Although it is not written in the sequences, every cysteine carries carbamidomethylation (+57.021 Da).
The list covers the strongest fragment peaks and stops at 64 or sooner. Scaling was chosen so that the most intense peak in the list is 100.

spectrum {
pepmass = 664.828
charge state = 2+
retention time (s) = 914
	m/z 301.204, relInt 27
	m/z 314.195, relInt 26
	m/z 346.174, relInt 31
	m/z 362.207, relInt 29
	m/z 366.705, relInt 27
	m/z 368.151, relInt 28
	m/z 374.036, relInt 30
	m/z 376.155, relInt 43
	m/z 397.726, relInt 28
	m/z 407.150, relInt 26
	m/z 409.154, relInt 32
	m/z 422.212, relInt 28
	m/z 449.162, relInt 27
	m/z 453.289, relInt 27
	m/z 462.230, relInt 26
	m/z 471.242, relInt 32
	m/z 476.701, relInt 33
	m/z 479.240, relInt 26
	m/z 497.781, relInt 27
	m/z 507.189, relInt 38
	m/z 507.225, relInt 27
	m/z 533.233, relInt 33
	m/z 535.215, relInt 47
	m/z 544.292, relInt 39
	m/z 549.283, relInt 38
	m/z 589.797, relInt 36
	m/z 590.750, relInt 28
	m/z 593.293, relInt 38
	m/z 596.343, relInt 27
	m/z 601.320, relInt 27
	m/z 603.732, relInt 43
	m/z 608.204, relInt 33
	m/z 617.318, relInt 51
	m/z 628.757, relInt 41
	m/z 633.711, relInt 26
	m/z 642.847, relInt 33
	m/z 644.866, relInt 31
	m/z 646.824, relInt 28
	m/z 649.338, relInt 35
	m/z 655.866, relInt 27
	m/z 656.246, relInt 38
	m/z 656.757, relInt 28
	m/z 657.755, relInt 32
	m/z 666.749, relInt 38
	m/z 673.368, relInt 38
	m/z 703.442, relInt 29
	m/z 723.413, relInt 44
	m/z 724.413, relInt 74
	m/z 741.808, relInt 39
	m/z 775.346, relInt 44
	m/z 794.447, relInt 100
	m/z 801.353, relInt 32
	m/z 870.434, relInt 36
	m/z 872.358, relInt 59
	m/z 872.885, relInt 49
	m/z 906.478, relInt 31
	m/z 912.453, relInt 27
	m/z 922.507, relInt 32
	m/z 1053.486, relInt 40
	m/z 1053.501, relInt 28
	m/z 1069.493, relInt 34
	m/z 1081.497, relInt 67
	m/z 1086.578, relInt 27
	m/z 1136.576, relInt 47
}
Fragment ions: nothing assigned
Possible identities: unknown
Measured neutral mass: 1327.641 Da

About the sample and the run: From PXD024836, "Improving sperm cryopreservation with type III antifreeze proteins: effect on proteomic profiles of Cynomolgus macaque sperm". Conditions of this sample: organism: Macaca fascicularis; material: sperm. Proteolytic enzyme: trypsin. Measured on timsTOF Pro.